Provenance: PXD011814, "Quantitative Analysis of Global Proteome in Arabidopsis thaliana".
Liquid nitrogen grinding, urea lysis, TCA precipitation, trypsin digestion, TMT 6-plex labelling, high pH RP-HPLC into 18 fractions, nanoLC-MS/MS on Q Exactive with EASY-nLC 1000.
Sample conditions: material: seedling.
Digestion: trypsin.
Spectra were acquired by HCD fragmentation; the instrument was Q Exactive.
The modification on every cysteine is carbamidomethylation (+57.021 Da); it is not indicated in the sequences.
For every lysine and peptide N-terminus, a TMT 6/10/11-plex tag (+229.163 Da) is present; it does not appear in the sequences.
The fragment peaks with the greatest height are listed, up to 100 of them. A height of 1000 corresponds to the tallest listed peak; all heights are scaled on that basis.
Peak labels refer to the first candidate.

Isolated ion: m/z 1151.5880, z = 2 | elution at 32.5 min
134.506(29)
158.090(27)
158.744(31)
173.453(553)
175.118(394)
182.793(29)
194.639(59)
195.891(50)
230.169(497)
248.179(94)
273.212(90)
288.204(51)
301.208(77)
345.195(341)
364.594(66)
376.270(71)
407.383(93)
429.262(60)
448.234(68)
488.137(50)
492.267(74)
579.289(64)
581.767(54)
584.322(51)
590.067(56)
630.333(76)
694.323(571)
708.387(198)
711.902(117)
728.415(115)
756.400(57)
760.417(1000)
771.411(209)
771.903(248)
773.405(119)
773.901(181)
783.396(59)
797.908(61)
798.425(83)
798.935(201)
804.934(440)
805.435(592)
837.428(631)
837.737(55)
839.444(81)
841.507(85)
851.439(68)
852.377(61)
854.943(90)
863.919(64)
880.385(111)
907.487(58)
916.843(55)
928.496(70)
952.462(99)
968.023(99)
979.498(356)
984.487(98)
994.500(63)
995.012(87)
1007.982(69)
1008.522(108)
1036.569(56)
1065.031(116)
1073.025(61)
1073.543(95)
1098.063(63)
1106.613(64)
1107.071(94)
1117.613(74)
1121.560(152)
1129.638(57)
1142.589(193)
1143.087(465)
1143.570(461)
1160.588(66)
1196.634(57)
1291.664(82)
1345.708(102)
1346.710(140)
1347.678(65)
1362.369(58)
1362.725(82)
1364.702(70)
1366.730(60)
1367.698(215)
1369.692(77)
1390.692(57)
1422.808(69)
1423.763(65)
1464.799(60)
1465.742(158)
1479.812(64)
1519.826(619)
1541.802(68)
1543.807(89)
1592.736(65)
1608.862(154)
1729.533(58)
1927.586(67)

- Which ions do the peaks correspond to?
  y6 837.43 | y11^2+i 805.44 | b4 694.32 | tag ion 230.17 | p-17^2 1143.09 | y11^2 804.93 | y1 175.12 | y14^2 979.50 | b1 345.20 | y5 708.39 | p-18^2 1142.59 | b9 1465.74 | y11 1608.86 | y9^2 711.90 | b6 880.39 | y7 952.46 | b2 492.27 | b13^2 1007.98 | y9 1422.81 | y3 448.23 | b3 579.29 | b10^2 797.91 | y2 288.20 | y1-17 158.09

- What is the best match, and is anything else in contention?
  * DFSDGELKDELFCIR, almost certain

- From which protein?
  Ran-binding protein 1 homolog b (RANBP1B, Q8RWG8), residues 127 to 141; it is shared, with other genes numbering 4.

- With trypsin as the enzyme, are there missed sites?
  The peptide has 1, after K8.

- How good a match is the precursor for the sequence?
  Theory gives m/z 1151.5931; the error is then -4.4 ppm.